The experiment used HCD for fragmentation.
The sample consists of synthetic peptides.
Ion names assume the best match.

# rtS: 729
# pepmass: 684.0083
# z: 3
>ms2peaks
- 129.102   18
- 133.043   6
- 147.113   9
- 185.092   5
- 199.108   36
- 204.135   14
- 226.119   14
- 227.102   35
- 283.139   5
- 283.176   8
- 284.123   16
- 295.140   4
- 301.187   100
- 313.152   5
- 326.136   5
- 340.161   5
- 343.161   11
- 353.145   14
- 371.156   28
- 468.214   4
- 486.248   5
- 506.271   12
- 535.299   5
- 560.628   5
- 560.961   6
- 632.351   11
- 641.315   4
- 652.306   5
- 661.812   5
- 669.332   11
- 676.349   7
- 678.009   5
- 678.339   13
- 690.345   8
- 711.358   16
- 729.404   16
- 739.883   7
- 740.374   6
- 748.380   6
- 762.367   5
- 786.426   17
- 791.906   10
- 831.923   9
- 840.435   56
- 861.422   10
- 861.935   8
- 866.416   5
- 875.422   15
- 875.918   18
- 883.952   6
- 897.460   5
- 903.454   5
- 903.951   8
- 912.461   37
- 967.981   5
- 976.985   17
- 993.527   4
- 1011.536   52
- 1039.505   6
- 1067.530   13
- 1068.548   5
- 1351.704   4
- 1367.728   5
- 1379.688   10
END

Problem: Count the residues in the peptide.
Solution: Number of residues: 21.

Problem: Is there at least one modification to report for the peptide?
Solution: No, none.

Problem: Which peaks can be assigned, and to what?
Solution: 301.187 [y_3]; 840.435 [y_17++]; 1011.536 [y_10]; 912.461 [y_19++]; 199.108 [a_2]; 227.102 [b_2]; 371.156 [b_4]; 129.102 [y_1-H2O]; 875.918 [b_18++ 13C]; 786.426 [y_8]; 976.985 [y_20++]; 729.404 [y_7]; 284.123 [b_3]; 875.422 [b_18++]; 226.119 [int. PQ]; 204.135 [y_2]; 353.145 [b_4-H2O]; 678.339 [p-NH3+++]; 506.271 [y_10++]; 632.351 [y_6]; 343.161 [a_4]; 791.906 [y_16++]; 831.923 [y_17-NH3++]; 147.113 [y_1]; 283.176 [y_3-H2O]; 903.951 [y_19-NH3++]; 739.883 [y_15-NH3++]; 883.952 [y_18++]; 967.981 [y_20-H2O++]; 903.454 [y_19-H2O++]; 486.248 [int. PPHPG]; 185.092 [int. SP]; 313.152 [int. PSQ]; 652.306 [b_14-H2O++]; 866.416 [b_18-H2O++]; 283.139 [int. PQG]; 678.009 [p-H2O+++]; 1367.728 [y_14]; 897.460 [y_9-NH3]; 535.299 [y_5]; 295.140 [int. PSQ-H2O]; 468.214 [b_5]

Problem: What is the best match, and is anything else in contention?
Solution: PEGSPSQGGNKPQGPPPHPGK
Reliability: almost certain, 99%

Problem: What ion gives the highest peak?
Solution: That's y_3 at m/z 301.187, in other words the last 3 residues (PGK), charge 1+.

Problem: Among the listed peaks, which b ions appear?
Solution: b2, b3, b4, b5 and b18.

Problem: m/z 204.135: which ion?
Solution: m/z 204.135 is assigned as y_2, that is, the last 2 residues (GK), charge 1+.

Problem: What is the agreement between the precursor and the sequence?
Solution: Compared with the calculated m/z (684.0082), the error amounts to +0.1 ppm.